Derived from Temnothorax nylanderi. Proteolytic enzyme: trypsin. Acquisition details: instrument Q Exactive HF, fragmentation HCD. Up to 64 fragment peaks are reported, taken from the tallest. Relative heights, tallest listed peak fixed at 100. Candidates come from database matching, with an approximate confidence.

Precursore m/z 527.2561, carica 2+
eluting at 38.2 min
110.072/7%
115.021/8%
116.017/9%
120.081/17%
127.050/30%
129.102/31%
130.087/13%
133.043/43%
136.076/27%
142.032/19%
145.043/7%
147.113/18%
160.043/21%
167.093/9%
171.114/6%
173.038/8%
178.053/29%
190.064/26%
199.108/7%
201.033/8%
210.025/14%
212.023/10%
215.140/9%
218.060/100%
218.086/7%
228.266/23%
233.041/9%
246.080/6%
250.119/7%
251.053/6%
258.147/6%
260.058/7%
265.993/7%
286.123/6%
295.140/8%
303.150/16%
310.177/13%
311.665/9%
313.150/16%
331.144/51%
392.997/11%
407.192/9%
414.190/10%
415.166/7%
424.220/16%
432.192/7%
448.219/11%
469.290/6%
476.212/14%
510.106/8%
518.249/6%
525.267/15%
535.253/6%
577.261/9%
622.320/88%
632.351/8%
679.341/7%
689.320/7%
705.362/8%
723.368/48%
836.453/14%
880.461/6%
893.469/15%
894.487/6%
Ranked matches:
1. C[+57.0215]GLTPTNYK 99%
Monoisotopic mass: 1052.4961 Da; Cleavages seen: 8 of 8; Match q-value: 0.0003; Observed mass: 1052.498 Da
Ions assigned:
b2 218.060
y5 622.320
b3 331.144
y6 723.368
a1 133.043
y1-H2O 129.102
imm(Y) 136.076
a2 190.064
y1 147.113
y3 424.220
a3 303.150
internal-PTN 313.150
y4 525.267
y8 893.469
y7 836.453
internal-PTNY 476.212
y2 310.177
y1-NH3 130.087
y5²⁺ 311.665
y3-NH3 407.192
internal-LT 215.140
internal-PTN-H2O 295.140
y6-H2O 705.362
b4 432.192
internal-TP 199.108
internal-GL 171.114
precursor-H2O²⁺ 518.249